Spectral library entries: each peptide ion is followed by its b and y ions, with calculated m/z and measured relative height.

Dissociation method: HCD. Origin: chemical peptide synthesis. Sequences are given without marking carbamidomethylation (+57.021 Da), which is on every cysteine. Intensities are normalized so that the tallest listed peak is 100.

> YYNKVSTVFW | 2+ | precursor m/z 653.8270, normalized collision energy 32
m_z 205.10; rel 100.0; annotation y1
m_z 327.13; rel 12.1; annotation b2
m_z 352.17; rel 85.1; annotation y2
m_z 441.18; rel 8.9; annotation b3
m_z 451.23; rel 1.7; annotation y3
m_z 569.27; rel 12.3; annotation b4
m_z 668.34; rel 26.0; annotation b5
m_z 755.37; rel 7.4; annotation b6
m_z 856.42; rel 18.2; annotation b7
m_z 955.49; rel 25.3; annotation b8
m_z 980.52; rel 9.8; annotation y8
m_z 1102.56; rel 7.5; annotation b9
m_z 1143.58; rel 3.1; annotation y9

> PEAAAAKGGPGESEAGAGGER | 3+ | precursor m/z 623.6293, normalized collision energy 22
m_z 227.10; rel 40.7; annotation b2
m_z 298.14; rel 17.6; annotation b3
m_z 369.18; rel 10.5; annotation b4
m_z 417.19; rel 4.7; annotation y9²⁺
m_z 418.20; rel 9.4; annotation y4
m_z 440.21; rel 6.5; annotation b5
m_z 489.24; rel 4.4; annotation y5
m_z 511.25; rel 5.4; annotation b6
m_z 518.76; rel 12.0; annotation b12²⁺
m_z 546.26; rel 25.0; annotation y6
m_z 558.75; rel 4.0; annotation y12²⁺
m_z 562.27; rel 6.2; annotation b13²⁺
m_z 615.77; rel 4.0; annotation y14²⁺
m_z 617.30; rel 31.7; annotation y7
m_z 626.79; rel 29.8; annotation b14²⁺
m_z 639.35; rel 3.0; annotation b7
m_z 662.31; rel 20.3; annotation b15²⁺
m_z 679.82; rel 6.8; annotation y15²⁺
m_z 690.82; rel 6.0; annotation b16²⁺
m_z 715.34; rel 18.7; annotation y16²⁺
m_z 726.34; rel 6.2; annotation b17²⁺
m_z 746.34; rel 4.9; annotation y8
m_z 750.86; rel 26.6; annotation y17²⁺
m_z 786.37; rel 28.1; annotation y18²⁺
m_z 821.89; rel 100.0; annotation y19²⁺
m_z 833.37; rel 8.4; annotation y9
m_z 847.88; rel 2.1; annotation b20²⁺
m_z 886.41; rel 18.8; annotation y20²⁺
m_z 1036.51; rel 3.0; annotation b12

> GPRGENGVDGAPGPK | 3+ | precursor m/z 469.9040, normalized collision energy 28
m_z 147.11; rel 4.4; annotation y1
m_z 199.62; rel 2.2; annotation y4²⁺
m_z 244.17; rel 4.7; annotation y2
m_z 301.19; rel 1.8; annotation y3
m_z 306.15; rel 2.2; annotation b6²⁺
m_z 321.17; rel 4.2; annotation y7²⁺
m_z 334.66; rel 5.3; annotation b7²⁺
m_z 370.70; rel 14.0; annotation y8²⁺
m_z 384.19; rel 2.7; annotation b8²⁺
m_z 398.24; rel 27.7; annotation y4
m_z 441.71; rel 2.8; annotation b9²⁺
m_z 497.25; rel 4.4; annotation b5
m_z 526.30; rel 23.4; annotation y6
m_z 549.26; rel 2.2; annotation y12²⁺
m_z 611.29; rel 6.6; annotation b6
m_z 641.33; rel 100.0; annotation y7
m_z 668.31; rel 53.8; annotation b7
m_z 740.39; rel 3.7; annotation y8
m_z 767.38; rel 4.1; annotation b8

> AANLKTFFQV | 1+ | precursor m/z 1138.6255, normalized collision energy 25
m_z 257.12; rel 52.6; annotation b3
m_z 370.21; rel 73.8; annotation b4
m_z 498.30; rel 27.3; annotation b5
m_z 599.35; rel 89.2; annotation b6
m_z 746.42; rel 86.7; annotation b7
m_z 769.42; rel 34.5; annotation y6
m_z 893.49; rel 89.1; annotation b8
m_z 1021.55; rel 100.0; annotation b9

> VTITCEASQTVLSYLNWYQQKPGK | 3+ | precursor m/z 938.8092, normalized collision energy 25
m_z 201.12; rel 31.9; annotation b2
m_z 301.19; rel 45.7; annotation y3
m_z 415.26; rel 17.0; annotation b4
m_z 812.93; rel 11.2; annotation y13²⁺
m_z 912.99; rel 13.8; annotation y15²⁺
m_z 977.02; rel 16.2; annotation y16²⁺
m_z 1020.53; rel 37.0; annotation y17²⁺
m_z 1034.54; rel 13.7; annotation y8
m_z 1056.05; rel 61.4; annotation y18²⁺
m_z 1120.57; rel 42.7; annotation y19²⁺
m_z 1148.58; rel 19.1; annotation y9
m_z 1200.59; rel 83.3; annotation y20²⁺
m_z 1251.11; rel 100.0; annotation y21²⁺
m_z 1307.65; rel 29.5; annotation y22²⁺

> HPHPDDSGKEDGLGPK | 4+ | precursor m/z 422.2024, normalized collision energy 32
m_z 147.11; rel 11.0; annotation y1
m_z 186.59; rel 6.0; annotation b3²⁺
m_z 235.12; rel 100.0; annotation b2
m_z 244.17; rel 27.3; annotation y2
m_z 292.63; rel 14.2; annotation b5²⁺
m_z 301.19; rel 44.9; annotation y3
m_z 350.15; rel 14.0; annotation b6²⁺
m_z 367.50; rel 3.0; annotation b10³⁺
m_z 372.18; rel 27.4; annotation b3
m_z 393.66; rel 8.0; annotation b7²⁺
m_z 405.84; rel 2.7; annotation b11³⁺
m_z 414.27; rel 6.3; annotation y4
m_z 424.85; rel 3.1; annotation b12³⁺
m_z 438.88; rel 25.6; annotation y13³⁺
m_z 450.74; rel 6.3; annotation y9²⁺
m_z 471.29; rel 32.7; annotation y5
m_z 481.55; rel 0.9; annotation b14³⁺
m_z 484.56; rel 4.5; annotation y14³⁺
m_z 486.22; rel 2.1; annotation b9²⁺
m_z 494.26; rel 22.6; annotation y10²⁺
m_z 516.91; rel 3.5; annotation y15³⁺
m_z 550.74; rel 2.5; annotation b10²⁺
m_z 551.77; rel 18.2; annotation y11²⁺
m_z 584.26; rel 0.9; annotation b5
m_z 586.32; rel 35.1; annotation y6
m_z 608.25; rel 1.4; annotation b11²⁺
m_z 609.29; rel 30.3; annotation y12²⁺
m_z 636.77; rel 2.8; annotation b12²⁺
m_z 657.81; rel 34.9; annotation y13²⁺
m_z 699.28; rel 2.6; annotation b6
m_z 715.36; rel 32.1; annotation y7
m_z 721.82; rel 0.8; annotation b14²⁺
m_z 726.34; rel 3.1; annotation y14²⁺
m_z 786.32; rel 1.7; annotation b7
m_z 900.48; rel 5.6; annotation y9
m_z 987.51; rel 3.2; annotation y10
m_z 1102.54; rel 2.5; annotation y11
m_z 1217.56; rel 2.2; annotation y12

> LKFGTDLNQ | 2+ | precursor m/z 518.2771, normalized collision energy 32
m_z 147.08; rel 100.0; annotation y1
m_z 242.19; rel 48.7; annotation b2
m_z 261.12; rel 48.4; annotation y2
m_z 331.68; rel 9.1; annotation b6²⁺
m_z 374.20; rel 5.6; annotation y3
m_z 389.25; rel 17.3; annotation b3
m_z 445.24; rel 3.3; annotation b8²⁺
m_z 489.23; rel 7.8; annotation y4
m_z 547.32; rel 8.0; annotation b5
m_z 662.35; rel 62.5; annotation b6
m_z 775.43; rel 35.3; annotation b7
m_z 794.37; rel 20.2; annotation y7
m_z 889.48; rel 46.9; annotation b8
m_z 922.46; rel 20.0; annotation y8

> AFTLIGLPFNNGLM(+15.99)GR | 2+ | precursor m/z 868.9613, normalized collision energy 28
m_z 175.12; rel 4.2; annotation y1
m_z 320.16; rel 17.1; annotation b3
m_z 433.24; rel 21.4; annotation b4
m_z 603.35; rel 17.8; annotation b6
m_z 1021.49; rel 100.0; annotation y9
m_z 1134.57; rel 13.9; annotation y10
m_z 1191.59; rel 48.9; annotation y11
m_z 1304.68; rel 5.5; annotation y12

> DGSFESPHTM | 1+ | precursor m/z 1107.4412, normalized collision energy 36
m_z 150.06; rel 0.7; annotation y1
m_z 173.06; rel 2.8; annotation b2
m_z 251.11; rel 7.3; annotation y2
m_z 260.09; rel 19.5; annotation b3
m_z 388.16; rel 75.3; annotation y3
m_z 407.16; rel 4.1; annotation b4
m_z 485.22; rel 100.0; annotation y4
m_z 536.20; rel 6.8; annotation b5
m_z 572.25; rel 19.4; annotation y5
m_z 623.23; rel 7.1; annotation b6
m_z 701.29; rel 5.6; annotation y6
m_z 720.28; rel 5.5; annotation b7
m_z 848.36; rel 3.5; annotation y7
m_z 857.34; rel 24.0; annotation b8
m_z 935.39; rel 1.8; annotation y8
m_z 958.39; rel 12.7; annotation b9
m_z 992.41; rel 7.1; annotation y9

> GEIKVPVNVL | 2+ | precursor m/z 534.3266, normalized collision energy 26
m_z 132.10; rel 7.2; annotation y1
m_z 187.07; rel 11.1; annotation b2
m_z 231.17; rel 14.0; annotation y2
m_z 300.16; rel 3.2; annotation b3
m_z 312.69; rel 3.0; annotation b6²⁺
m_z 345.21; rel 1.8; annotation y3
m_z 362.22; rel 1.0; annotation b7²⁺
m_z 419.25; rel 26.1; annotation b8²⁺
m_z 428.25; rel 3.0; annotation b4
m_z 441.29; rel 0.5; annotation y8²⁺
m_z 468.78; rel 9.9; annotation b9²⁺
m_z 527.32; rel 20.1; annotation b5
m_z 541.33; rel 7.3; annotation y5
m_z 624.37; rel 2.6; annotation b6
m_z 640.40; rel 2.5; annotation y6
m_z 723.44; rel 21.7; annotation b7
m_z 768.50; rel 3.6; annotation y7
m_z 837.48; rel 100.0; annotation b8
m_z 881.58; rel 4.2; annotation y8
m_z 936.55; rel 12.5; annotation b9

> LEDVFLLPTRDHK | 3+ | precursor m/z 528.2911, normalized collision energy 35
m_z 147.11; rel 38.5; annotation y1
m_z 243.13; rel 36.7; annotation b2
m_z 284.17; rel 39.0; annotation y2
m_z 358.16; rel 26.7; annotation b3
m_z 377.20; rel 14.3; annotation y6²⁺
m_z 433.75; rel 7.9; annotation y7²⁺
m_z 457.23; rel 5.3; annotation b4
m_z 490.29; rel 5.3; annotation y8²⁺
m_z 555.30; rel 3.6; annotation y4
m_z 563.82; rel 16.0; annotation y9²⁺
m_z 604.30; rel 4.8; annotation b5
m_z 613.36; rel 4.6; annotation y10²⁺
m_z 656.35; rel 4.4; annotation y5
m_z 670.87; rel 20.1; annotation y11²⁺
m_z 717.38; rel 7.8; annotation b6
m_z 735.39; rel 34.0; annotation y12²⁺
m_z 753.40; rel 100.0; annotation y6
m_z 866.48; rel 31.4; annotation y7
m_z 979.57; rel 13.5; annotation y8
m_z 1126.64; rel 5.3; annotation y9

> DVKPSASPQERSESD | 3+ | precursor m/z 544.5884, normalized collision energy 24
m_z 134.04; rel 13.0; annotation y1
m_z 215.10; rel 4.0; annotation b2
m_z 221.08; rel 17.5; annotation y2
m_z 299.66; rel 0.6; annotation b6²⁺
m_z 343.18; rel 3.1; annotation b7²⁺
m_z 350.12; rel 0.3; annotation y3
m_z 361.65; rel 0.3; annotation y6²⁺
m_z 391.71; rel 1.7; annotation b8²⁺
m_z 425.68; rel 0.6; annotation y7²⁺
m_z 437.15; rel 0.8; annotation y4
m_z 455.74; rel 1.5; annotation b9²⁺
m_z 474.21; rel 100.0; annotation y8²⁺
m_z 517.72; rel 6.1; annotation y9²⁺
m_z 520.26; rel 0.8; annotation b10²⁺
m_z 527.28; rel 0.8; annotation b5
m_z 593.25; rel 5.5; annotation y5
m_z 598.31; rel 19.5; annotation b11²⁺
m_z 598.32; rel 19.5; annotation b6
m_z 641.82; rel 1.9; annotation b12²⁺
m_z 645.28; rel 4.1; annotation y12²⁺
m_z 685.35; rel 31.4; annotation b7
m_z 706.34; rel 21.7; annotation b13²⁺
m_z 709.33; rel 7.1; annotation y13²⁺
m_z 722.30; rel 15.1; annotation y6
m_z 749.86; rel 13.4; annotation b14²⁺
m_z 758.87; rel 0.3; annotation y14²⁺
m_z 782.40; rel 0.3; annotation b8
m_z 850.35; rel 7.9; annotation y7
m_z 910.46; rel 0.6; annotation b9
m_z 947.41; rel 10.7; annotation y8
m_z 1034.44; rel 0.3; annotation y9

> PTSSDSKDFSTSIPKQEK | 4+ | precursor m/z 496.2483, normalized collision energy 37
m_z 147.11; rel 10.6; annotation y1
m_z 199.11; rel 18.9; annotation b2
m_z 276.16; rel 4.3; annotation y2
m_z 286.14; rel 2.8; annotation b3
m_z 315.18; rel 32.7; annotation y5²⁺
m_z 371.73; rel 1.0; annotation y6²⁺
m_z 373.17; rel 3.5; annotation b4
m_z 404.21; rel 17.5; annotation y3
m_z 409.68; rel 4.8; annotation b8²⁺
m_z 465.77; rel 2.1; annotation y8²⁺
m_z 488.20; rel 14.6; annotation b5
m_z 498.93; rel 1.3; annotation y13³⁺
m_z 509.28; rel 3.2; annotation y9²⁺
m_z 526.73; rel 1.0; annotation b10²⁺
m_z 532.31; rel 18.9; annotation y4
m_z 575.23; rel 2.9; annotation b6
m_z 577.25; rel 1.1; annotation b11²⁺
m_z 582.82; rel 1.5; annotation y10²⁺
m_z 620.77; rel 1.2; annotation b12²⁺
m_z 629.36; rel 100.0; annotation y5
m_z 640.33; rel 4.3; annotation y11²⁺
m_z 703.33; rel 1.7; annotation b7
m_z 742.45; rel 4.9; annotation y6
m_z 747.89; rel 1.3; annotation y13²⁺
m_z 805.41; rel 1.2; annotation y14²⁺
m_z 818.35; rel 3.4; annotation b8
m_z 829.48; rel 6.6; annotation y7
m_z 930.53; rel 4.0; annotation y8
m_z 1017.56; rel 4.2; annotation y9
m_z 1052.45; rel 1.2; annotation b10

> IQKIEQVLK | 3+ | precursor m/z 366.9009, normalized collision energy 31
m_z 147.11; rel 100.0; annotation y1
m_z 242.15; rel 15.7; annotation b2
m_z 260.20; rel 64.8; annotation y2
m_z 359.27; rel 24.0; annotation y3
m_z 370.24; rel 6.6; annotation b3
m_z 429.28; rel 16.0; annotation y7²⁺
m_z 487.32; rel 24.6; annotation y4
m_z 616.37; rel 60.9; annotation y5
m_z 729.45; rel 73.8; annotation y6
m_z 839.50; rel 4.0; annotation b7
m_z 857.55; rel 6.8; annotation y7